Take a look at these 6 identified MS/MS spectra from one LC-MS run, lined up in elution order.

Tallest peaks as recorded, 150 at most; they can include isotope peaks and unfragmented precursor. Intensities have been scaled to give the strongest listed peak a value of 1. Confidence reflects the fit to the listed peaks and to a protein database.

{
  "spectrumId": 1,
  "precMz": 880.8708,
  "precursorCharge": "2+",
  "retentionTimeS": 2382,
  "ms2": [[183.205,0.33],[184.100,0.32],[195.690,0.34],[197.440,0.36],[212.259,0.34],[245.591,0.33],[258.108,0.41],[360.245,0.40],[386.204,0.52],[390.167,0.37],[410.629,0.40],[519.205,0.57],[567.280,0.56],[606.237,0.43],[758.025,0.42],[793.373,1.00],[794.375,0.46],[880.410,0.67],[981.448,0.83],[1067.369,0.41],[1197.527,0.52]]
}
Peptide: SAQEM(+15.99)SETSPEYEQK at M+1, 0.90
Chemical formula: C71H110N18O32S
Labelled peaks:
* 793.373 = y6
* 981.448 = y8
* 519.205 = internal PEYE
* 567.280 = y4
* 386.204 = y3-H2O
* 1197.527 = y10
* 794.375 = y6 iso1
* 390.167 = internal PEY

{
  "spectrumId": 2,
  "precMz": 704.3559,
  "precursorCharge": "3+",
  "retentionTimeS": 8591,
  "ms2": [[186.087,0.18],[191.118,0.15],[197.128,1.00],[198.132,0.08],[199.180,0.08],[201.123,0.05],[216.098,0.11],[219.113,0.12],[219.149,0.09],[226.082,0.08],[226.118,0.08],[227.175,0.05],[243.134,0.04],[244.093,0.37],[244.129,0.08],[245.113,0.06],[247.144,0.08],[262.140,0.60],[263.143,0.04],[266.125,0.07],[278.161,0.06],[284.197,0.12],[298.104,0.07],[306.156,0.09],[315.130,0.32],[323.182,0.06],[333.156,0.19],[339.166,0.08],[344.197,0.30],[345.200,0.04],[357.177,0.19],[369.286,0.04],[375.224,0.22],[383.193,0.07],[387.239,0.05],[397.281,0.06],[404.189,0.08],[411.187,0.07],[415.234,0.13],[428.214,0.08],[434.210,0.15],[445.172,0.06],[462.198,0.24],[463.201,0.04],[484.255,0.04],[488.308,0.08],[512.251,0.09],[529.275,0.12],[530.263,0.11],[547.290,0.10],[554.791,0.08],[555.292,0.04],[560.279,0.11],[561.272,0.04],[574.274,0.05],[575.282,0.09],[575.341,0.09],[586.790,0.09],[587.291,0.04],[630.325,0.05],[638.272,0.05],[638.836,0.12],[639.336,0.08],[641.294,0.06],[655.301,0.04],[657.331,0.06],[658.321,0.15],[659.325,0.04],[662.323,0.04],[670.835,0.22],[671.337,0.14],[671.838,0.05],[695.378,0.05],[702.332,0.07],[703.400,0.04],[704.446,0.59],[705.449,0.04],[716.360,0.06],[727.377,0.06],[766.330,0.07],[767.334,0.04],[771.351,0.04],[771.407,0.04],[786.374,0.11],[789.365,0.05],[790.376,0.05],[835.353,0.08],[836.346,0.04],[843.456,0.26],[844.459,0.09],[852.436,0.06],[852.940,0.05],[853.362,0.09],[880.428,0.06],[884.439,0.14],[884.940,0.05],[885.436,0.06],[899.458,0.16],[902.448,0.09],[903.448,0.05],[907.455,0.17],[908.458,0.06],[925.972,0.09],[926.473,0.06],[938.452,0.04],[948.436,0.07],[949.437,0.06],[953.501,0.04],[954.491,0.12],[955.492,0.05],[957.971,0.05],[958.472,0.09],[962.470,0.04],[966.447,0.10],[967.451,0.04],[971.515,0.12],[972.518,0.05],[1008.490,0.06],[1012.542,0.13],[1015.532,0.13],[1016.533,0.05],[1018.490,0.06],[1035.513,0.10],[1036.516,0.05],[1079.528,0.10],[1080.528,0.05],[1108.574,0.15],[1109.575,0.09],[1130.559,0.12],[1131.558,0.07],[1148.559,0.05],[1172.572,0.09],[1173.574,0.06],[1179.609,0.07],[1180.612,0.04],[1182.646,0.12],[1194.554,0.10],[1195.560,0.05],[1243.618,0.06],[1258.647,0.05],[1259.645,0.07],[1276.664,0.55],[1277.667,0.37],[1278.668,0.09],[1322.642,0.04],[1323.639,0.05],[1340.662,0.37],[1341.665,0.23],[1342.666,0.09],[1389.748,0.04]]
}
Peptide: PVFANELPAHQGM(+15.99)QSLIDK, 0.99
Chemical formula: C93H147N25O29S | Precursor error: -2.8 ppm | Termini: one end was not made by the enzyme
Labelled peaks:
* 197.128 = b2
* 262.140 = y2
* 1276.664 = y12-CH4SO
* 1340.662 = y12
* 1277.667 = y12-CH4SO iso1
* 315.130 = internal ANE
* 344.197 = b3
* 843.456 = y8-CH4SO
* 462.198 = internal FANE
* 1341.665 = y12 iso1
* 375.224 = y3
* 670.835 = y12^2
* 333.156 = internal FAN
* 357.177 = internal NEL
* 907.455 = y8
* 1108.574 = y10-CH4SO
* 658.321 = b6
* 671.337 = y12^2 iso1
* 884.439 = y16^2
* 415.234 = b4
* 529.275 = b5
* 971.515 = y9-CH4SO
* 638.836 = y12-CH4SO^2
* 530.263 = b10-NH3^2
* 1035.513 = y9
* 306.156 = internal PAH
* 1342.666 = y12 iso2
* 1109.575 = y10-CH4SO iso1
* 958.472 = y17^2 iso1
* 1172.572 = y10
* 925.972 = y17-CH4SO^2
* 1278.668 = y12-CH4SO iso2
* 575.341 = y5
* 844.459 = y8-CH4SO iso1
* 586.790 = y10^2
* 512.251 = b5-NH3
* 554.791 = y10-CH4SO^2
* 488.308 = y4
* 428.214 = internal ANEL
* 339.166 = internal NEL-H2O
* 639.336 = y12-CH4SO^2 iso1
* 244.129 = y2-H2O
* 198.132 = b2 iso1
* 1179.609 = y11-CH4SO
* 908.458 = y8 iso1
* 926.473 = y17-CH4SO^2 iso1
* 1173.574 = y10 iso1
* 727.377 = y13^2
* 852.436 = y16-CH4SO^2
* 641.294 = b6-NH3
* 885.436 = y16^2 iso2
* 1018.490 = y9-NH3
* 245.113 = y2-NH3
* 1243.618 = y11
* 972.518 = y9-CH4SO iso1
* 638.272 = internal PAHQGM(+15.99)
* 1036.516 = y9 iso1
* 1323.639 = y12-NH3
* 884.940 = y16^2 iso1
* 671.838 = y12^2 iso2
* 630.325 = a6
* 957.971 = y17^2
* 387.239 = a4
* 695.378 = y13-CH4SO^2
* 852.940 = y16-CH4SO^2 iso1
* 1180.612 = y11-CH4SO iso1
* 1389.748 = y13-CH4SO
* 555.292 = y10-CH4SO^2 iso1
* 1322.642 = y12-H2O
* 463.201 = internal FANE iso1
* 345.200 = b3 iso1
* 659.325 = b6 iso1
* 263.143 = y2 iso1
* 662.323 = y12-NH3^2
* 587.291 = y10^2 iso1
* 771.407 = b7

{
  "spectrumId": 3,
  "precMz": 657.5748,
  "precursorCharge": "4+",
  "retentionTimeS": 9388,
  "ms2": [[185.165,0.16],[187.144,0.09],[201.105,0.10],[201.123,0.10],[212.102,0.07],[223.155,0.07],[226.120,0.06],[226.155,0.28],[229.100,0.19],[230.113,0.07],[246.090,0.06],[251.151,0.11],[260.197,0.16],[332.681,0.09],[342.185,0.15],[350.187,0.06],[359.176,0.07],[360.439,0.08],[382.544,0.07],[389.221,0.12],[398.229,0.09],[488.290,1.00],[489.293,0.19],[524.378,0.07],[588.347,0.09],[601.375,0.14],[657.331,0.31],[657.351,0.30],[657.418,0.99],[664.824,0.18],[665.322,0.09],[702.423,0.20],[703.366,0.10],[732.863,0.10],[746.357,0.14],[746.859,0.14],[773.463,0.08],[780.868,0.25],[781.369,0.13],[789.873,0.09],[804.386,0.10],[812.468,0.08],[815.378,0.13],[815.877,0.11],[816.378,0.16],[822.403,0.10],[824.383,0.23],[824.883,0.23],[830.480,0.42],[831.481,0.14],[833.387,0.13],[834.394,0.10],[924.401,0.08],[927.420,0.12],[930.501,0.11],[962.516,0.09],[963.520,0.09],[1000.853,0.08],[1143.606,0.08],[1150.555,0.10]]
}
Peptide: KVTMQNLFHDGGYSSMGATIPMIK at M+1, 0.90
Chemical formula: C115H184N30O34S3
Labelled peaks:
* 488.290 = y4
* 830.480 = y8
* 657.331 = parent^4
* 780.868 = b14-H2O^2
* 824.383 = b15-H2O^2
* 824.883 = b15-H2O^2 iso1
* 702.423 = y6
* 489.293 = y4 iso1
* 229.100 = internal PM
* 664.824 = b12^2
* 260.197 = y2
* 342.185 = internal IPM
* 746.859 = b13^2 iso1
* 601.375 = y5
* 746.357 = b13^2
* 831.481 = y8 iso1
* 781.369 = b14-H2O^2 iso1
* 833.387 = b15^2
* 927.420 = b17^2
* 201.105 = internal PM-CO
* 201.123 = internal VT
* 963.520 = b8 iso1
* 789.873 = b14^2
* 962.516 = b8
* 665.322 = b12^2 iso1
* 773.463 = y7
* 812.468 = y8-H2O
* 230.113 = internal GAT
* 212.102 = internal GAT-H2O

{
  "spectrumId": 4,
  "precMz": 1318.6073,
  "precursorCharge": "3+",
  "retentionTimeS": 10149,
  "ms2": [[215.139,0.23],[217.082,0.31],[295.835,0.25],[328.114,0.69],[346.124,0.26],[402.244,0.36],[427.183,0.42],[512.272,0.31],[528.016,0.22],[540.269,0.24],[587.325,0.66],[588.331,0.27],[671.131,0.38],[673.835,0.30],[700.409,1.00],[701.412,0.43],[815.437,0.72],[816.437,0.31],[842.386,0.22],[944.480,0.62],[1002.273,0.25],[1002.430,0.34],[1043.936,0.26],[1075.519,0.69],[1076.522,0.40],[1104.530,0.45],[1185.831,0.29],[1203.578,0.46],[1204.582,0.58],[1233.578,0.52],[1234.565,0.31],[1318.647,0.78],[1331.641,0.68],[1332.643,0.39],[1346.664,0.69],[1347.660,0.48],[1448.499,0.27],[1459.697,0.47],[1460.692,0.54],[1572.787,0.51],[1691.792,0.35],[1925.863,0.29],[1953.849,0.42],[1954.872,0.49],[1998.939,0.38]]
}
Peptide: ELIAENRYDEISEEMMPDDVLQQQMEDLGQQVR at M+2, 0.90
Chemical formula: C164H263N45O62S3
Labelled peaks:
* 700.409 = y6
* 815.437 = y7
* 328.114 = internal PDD
* 1075.519 = y9
* 1346.664 = b11
* 1331.641 = y11
* 587.325 = y5
* 944.480 = y8
* 1204.582 = y10 iso1
* 1460.692 = y12 iso1
* 1233.578 = b10
* 1572.787 = y13
* 1347.660 = b11 iso1
* 1459.697 = y12
* 1203.578 = y10
* 1104.530 = b9
* 701.412 = y6 iso1
* 427.183 = internal PDDV
* 1953.849 = b16
* 1076.522 = y9 iso1
* 1332.643 = y11 iso1
* 1998.939 = y17
* 402.244 = y3
* 1691.792 = b14
* 816.437 = y7 iso1
* 217.082 = internal SE
* 673.835 = b11^2
* 1925.863 = a16
* 588.331 = y5 iso1
* 346.124 = internal SEE
* 540.269 = internal PDDVL
* 215.139 = a2

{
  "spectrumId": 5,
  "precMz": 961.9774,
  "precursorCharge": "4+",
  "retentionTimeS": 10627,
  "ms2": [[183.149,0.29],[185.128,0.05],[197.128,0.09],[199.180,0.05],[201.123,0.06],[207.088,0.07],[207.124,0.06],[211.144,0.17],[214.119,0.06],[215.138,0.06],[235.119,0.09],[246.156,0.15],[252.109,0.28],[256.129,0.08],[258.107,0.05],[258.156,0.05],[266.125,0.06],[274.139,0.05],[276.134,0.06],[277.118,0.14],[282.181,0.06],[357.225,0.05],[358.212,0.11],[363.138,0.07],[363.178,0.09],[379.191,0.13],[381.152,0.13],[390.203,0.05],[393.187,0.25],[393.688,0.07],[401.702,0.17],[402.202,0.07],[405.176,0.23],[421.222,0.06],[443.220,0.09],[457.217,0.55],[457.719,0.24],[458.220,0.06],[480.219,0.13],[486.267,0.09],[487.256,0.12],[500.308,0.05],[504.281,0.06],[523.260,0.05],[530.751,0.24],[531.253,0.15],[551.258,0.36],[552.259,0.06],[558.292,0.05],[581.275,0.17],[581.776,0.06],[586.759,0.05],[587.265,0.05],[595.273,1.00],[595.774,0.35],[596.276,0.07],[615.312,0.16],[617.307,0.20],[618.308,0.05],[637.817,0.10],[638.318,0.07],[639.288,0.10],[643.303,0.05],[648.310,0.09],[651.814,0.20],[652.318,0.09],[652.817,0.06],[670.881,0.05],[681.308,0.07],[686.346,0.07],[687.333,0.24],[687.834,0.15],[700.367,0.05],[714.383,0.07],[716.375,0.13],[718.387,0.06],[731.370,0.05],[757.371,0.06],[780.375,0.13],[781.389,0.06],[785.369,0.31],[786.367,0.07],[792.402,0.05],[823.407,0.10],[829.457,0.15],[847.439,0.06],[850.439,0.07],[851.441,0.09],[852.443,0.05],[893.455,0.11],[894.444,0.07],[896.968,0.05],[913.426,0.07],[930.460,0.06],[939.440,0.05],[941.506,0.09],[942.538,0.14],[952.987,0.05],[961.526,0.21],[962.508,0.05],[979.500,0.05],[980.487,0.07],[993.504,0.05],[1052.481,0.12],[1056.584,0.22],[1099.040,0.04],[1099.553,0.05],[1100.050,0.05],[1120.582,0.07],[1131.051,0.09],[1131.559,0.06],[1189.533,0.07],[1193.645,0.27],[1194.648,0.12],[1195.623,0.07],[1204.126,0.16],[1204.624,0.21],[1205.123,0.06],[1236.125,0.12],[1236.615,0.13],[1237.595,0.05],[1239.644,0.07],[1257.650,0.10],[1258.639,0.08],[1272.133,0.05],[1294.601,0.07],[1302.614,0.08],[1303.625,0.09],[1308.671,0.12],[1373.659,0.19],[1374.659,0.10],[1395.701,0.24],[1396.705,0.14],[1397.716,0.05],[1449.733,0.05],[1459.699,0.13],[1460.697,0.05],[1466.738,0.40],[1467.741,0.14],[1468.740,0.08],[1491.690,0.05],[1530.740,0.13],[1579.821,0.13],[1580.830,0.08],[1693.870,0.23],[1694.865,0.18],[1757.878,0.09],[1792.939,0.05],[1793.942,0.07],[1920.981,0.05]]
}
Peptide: HNEVAPHQFEIAPIFEQVNLASDHNLLVMEVM(+15.99)R at M+1, 0.85; else HNEVAPHQFEIAPIFEQVNLASDHNLLVM(+15.99)EVMR at M+1, 0.10
Positional isomers that this scan does not fully resolve.
Chemical formula: C170H263N47O51S2
Labelled peaks (top candidate):
* 595.273 = b10^2
* 457.217 = b8^2
* 1466.738 = y13-CH4SO
* 551.258 = b5
* 595.774 = b10^2 iso1
* 785.369 = b7
* 183.149 = internal PI-CO
* 252.109 = b2
* 1193.645 = y10-CH4SO
* 393.187 = b7^2
* 1395.701 = y12-CH4SO
* 457.719 = b8^2 iso1
* 687.333 = b12^2
* 530.751 = b9^2
* 1693.870 = y15-CH4SO
* 405.176 = internal QFE
* 1056.584 = y9-CH4SO
* 1204.624 = y21-CH4SO^2 iso1
* 651.814 = b11^2
* 617.307 = y5-CH4SO
* 1373.659 = b12
* 1694.865 = y15-CH4SO iso1
* 211.144 = internal PI
* 1204.126 = y21-CH4SO^2
* 615.312 = internal PIFEQ
* 687.834 = b12^2 iso1
* 829.457 = y7-CH4SO
* 531.253 = b9^2 iso1
* 1396.705 = y12-CH4SO iso1
* 1467.741 = y13-CH4SO iso1
* 942.538 = y8-CH4SO
* 277.118 = internal FE
* 480.219 = b4
* 780.375 = y6
* 381.152 = b3
* 1579.821 = y14-CH4SO
* 716.375 = y6-CH4SO
* 1530.740 = y13
* 1459.699 = y12
* 1308.671 = y11-CH4SO
* 1236.125 = y21^2
* 487.256 = internal PIFE
* 1194.648 = y10-CH4SO iso1
* 893.455 = y7
* 358.212 = internal PIF
* 1257.650 = y10
* 639.288 = internal PHQFE
* 1374.659 = b12 iso1
* 652.318 = b11^2 iso1
* 1757.878 = y15
* 1303.625 = b11 iso1
* 235.119 = internal PH
* 648.310 = b6
* 363.178 = internal PHQ
* 486.267 = y4-CH4SO
* 1131.051 = y19^2
* 1468.740 = y13-CH4SO iso2
* 1302.614 = b11
* 1580.830 = y14-CH4SO iso1
* 596.276 = b10^2 iso2
* 393.688 = b7^2 iso1
* 681.308 = y5
* 714.383 = internal PIFEQV
* 363.138 = b3-H2O
* 1189.533 = b10
* 786.367 = b7 iso1
* 1120.582 = y9
* 1793.942 = y16-CH4SO iso1
* 913.426 = b8
* 266.125 = internal HQ
* 1205.123 = y21-CH4SO^2 iso2
* 757.371 = a7
* 207.124 = internal PH-CO
* 276.134 = b5^2
* 458.220 = b8^2 iso2
* 421.222 = y3
* 282.181 = internal IAP
* 652.817 = b11^2 iso2
* 930.460 = b16^2
* 214.119 = internal VN
* 552.259 = b5 iso1
* 1131.559 = y19^2 iso1
* 618.308 = y5-CH4SO iso1
* 1397.716 = y12-CH4SO iso2
* 258.107 = internal EQ
* 390.203 = internal FEI
* 1792.939 = y16-CH4SO
* 357.225 = y3-CH4SO
* 523.260 = a5
* 258.156 = y2-CH4SO
* 643.303 = b11-NH3^2
* 586.759 = b10-NH3^2
* 1460.697 = y12 iso1
* 185.128 = internal IA
* 792.402 = b14^2
* 587.265 = b10-NH3^2 iso1

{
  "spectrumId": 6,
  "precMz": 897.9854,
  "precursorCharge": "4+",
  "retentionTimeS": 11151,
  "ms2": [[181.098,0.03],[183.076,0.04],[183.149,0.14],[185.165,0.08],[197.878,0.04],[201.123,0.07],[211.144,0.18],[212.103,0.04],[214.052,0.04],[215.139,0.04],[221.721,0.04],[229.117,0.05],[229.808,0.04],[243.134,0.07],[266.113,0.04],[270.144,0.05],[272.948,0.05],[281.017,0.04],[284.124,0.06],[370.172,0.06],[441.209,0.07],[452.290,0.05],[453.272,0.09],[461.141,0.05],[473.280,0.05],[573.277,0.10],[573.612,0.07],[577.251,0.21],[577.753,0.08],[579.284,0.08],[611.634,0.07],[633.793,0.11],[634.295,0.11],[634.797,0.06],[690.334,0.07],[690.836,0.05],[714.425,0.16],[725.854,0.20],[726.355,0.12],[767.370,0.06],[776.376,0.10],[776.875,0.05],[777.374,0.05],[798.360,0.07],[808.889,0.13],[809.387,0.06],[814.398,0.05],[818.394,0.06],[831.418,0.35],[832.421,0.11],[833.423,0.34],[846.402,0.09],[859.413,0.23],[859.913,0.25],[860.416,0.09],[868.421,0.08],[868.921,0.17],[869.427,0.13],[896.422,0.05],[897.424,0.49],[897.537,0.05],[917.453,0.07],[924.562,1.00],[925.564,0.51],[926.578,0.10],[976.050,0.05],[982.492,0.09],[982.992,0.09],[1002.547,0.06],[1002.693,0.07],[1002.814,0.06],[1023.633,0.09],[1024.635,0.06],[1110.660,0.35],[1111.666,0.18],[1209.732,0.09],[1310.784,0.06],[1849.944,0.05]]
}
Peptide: TM(+15.99)TTVHEAHEIIATTTPLIEATVSVPLLQLQGR at M+2, 0.85
Chemical formula: C157H264N42O51S
Labelled peaks:
* 924.562 = y8
* 925.564 = y8 iso1
* 1110.660 = y10
* 577.251 = b10^2
* 725.854 = b13^2
* 211.144 = internal PL
* 1111.666 = y10 iso1
* 868.921 = b16-H2O^2 iso1
* 714.425 = y6
* 183.149 = internal PL-CO
* 869.427 = b16-H2O^2 iso2
* 726.355 = b13^2 iso1
* 634.295 = b11^2 iso1
* 633.793 = b11^2
* 776.376 = b14^2
* 453.272 = internal PLIE
* 1209.732 = y11
* 982.992 = b18^2 iso1
* 982.492 = b18^2
* 1023.633 = y9
* 868.421 = b16-H2O^2
* 577.753 = b10^2 iso1
* 690.334 = b12^2
* 243.134 = internal EI
* 201.123 = internal TV
* 1024.635 = y9 iso1
* 1310.784 = y12
* 767.370 = b14-H2O^2
* 634.797 = b11^2 iso2
* 690.836 = b12^2 iso1
* 776.875 = b14^2 iso1
* 473.280 = y4
* 777.374 = b14^2 iso2
* 215.139 = internal EI-CO

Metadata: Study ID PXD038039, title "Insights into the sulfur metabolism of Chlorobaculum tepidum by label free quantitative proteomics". The material is from Chlorobaculum tepidum TLS. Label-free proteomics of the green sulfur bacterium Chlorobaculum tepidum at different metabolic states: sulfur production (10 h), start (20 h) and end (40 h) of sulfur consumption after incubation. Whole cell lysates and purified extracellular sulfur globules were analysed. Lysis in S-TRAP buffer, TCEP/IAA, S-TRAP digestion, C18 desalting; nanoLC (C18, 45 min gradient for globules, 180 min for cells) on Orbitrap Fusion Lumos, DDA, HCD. Recorded for this sample: material: whole cell lysate; time: 20 hours post incubation. Digestion: trypsin. The experiment used HCD for fragmentation.